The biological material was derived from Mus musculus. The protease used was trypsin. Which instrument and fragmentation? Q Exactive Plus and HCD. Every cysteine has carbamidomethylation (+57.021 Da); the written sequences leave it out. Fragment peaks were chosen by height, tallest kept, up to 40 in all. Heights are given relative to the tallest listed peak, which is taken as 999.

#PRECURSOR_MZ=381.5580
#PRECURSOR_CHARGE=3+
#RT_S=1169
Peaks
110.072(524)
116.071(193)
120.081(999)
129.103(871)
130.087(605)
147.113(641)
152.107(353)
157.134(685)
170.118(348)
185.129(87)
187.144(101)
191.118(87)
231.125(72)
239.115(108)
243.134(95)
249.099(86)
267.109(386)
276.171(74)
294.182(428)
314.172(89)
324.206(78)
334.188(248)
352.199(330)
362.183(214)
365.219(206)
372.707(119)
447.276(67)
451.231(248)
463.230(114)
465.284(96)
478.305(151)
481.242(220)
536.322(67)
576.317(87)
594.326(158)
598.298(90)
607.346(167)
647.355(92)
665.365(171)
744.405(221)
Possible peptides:
1. ALK(hib)HELAFK (prob. 85%)
Modifications: hydroxyisobutyrylation on K3 | Elemental formula: C54H87N13O14 | Calculated mass: 1141.6495 Da | Precursor error: +2.3 ppm | Matched intensity: 81% | Bonds covered: 7 of 8 | Protein: Protein RUFY3 (Rufy3, Q9D394) | Neutral mass: 1141.652 Da | Residues the ladder does not order: A1-L2
Ions assigned: {"110.072": "imm H", "120.081": "imm F", "129.103": "y1-H2O", "130.087": "y1-NH3", "147.113": "y1", "157.134": "a2", "185.129": "b2", "239.115": "internal HE-CO", "243.134": "internal EL", "249.099": "internal HE-H2O", "267.109": "internal HE", "276.171": "y2-H2O", "294.182": "y2", "314.172": "internal ELA", "324.206": "internal K(hib)H-CO", "352.199": "internal K(hib)H", "365.219": "y3", "372.707": "y6++", "451.231": "internal HELA", "463.230": "internal K(hib)HE-H2O", "465.284": "internal LK(hib)H", "478.305": "y4", "481.242": "internal K(hib)HE", "536.322": "b4", "594.326": "internal LK(hib)HE", "607.346": "y5", "647.355": "b5-H2O", "665.365": "b5", "744.405": "y6"}